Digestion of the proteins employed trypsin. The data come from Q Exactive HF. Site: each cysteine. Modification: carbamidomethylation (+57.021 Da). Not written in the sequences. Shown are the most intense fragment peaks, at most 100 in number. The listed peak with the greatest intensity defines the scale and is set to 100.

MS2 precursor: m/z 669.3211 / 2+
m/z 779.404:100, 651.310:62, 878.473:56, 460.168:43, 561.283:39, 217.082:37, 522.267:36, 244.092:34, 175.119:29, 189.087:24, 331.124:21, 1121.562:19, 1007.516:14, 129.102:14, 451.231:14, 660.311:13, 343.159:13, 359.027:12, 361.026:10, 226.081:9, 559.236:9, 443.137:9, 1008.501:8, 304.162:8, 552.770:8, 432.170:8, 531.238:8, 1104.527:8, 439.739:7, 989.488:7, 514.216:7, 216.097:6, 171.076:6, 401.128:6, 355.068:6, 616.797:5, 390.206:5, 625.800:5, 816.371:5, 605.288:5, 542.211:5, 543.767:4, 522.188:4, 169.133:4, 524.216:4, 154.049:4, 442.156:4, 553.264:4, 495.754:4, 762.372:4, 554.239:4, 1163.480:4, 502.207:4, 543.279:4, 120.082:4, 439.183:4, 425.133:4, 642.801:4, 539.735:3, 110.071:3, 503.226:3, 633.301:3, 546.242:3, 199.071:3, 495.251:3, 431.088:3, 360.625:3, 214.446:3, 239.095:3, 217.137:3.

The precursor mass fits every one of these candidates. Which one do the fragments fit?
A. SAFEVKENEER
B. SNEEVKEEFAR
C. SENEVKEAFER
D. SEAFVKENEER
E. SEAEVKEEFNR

SENEVKEAFER (C). Matched ions (b and y): 3 for A, 13 for B, 18 for C, 6 for D and 5 for E.

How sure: confident
Peak identities: y1 = 175.119 | y2 = 304.162 | y3 = 451.231 | y4 = 522.267 | y5 = 651.310 | y6 = 779.404 | y6++ = 390.206 | y7 = 878.473 | y7++ = 439.739 | y8 = 1007.516 | y9 = 1121.562 | y9++ = 561.283 | y10++ = 625.800 | b2 = 217.082 | b3 = 331.124 | b4 = 460.168 | b5 = 559.236 | b7 = 816.371 | y5-H2O = 633.301 | y6-NH3 = 762.372 | y8-H2O++ = 495.251 | y9-NH3 = 1104.527 | y9-NH3++ = 552.770 | y10-H2O++ = 616.797 | b2-H2O = 199.071 | b4-H2O = 442.156 | b4-NH3 = 443.137 | b5-NH3 = 542.211 | a2 = 189.087 | a4 = 432.170 | a5 = 531.238 | precursor-H2O++ = 660.311 | int(EN-CO) = 216.097 | int(EN-H2O) = 226.081 | int(EN) = 244.092 | int(NEV) = 343.159 | immonium F = 120.082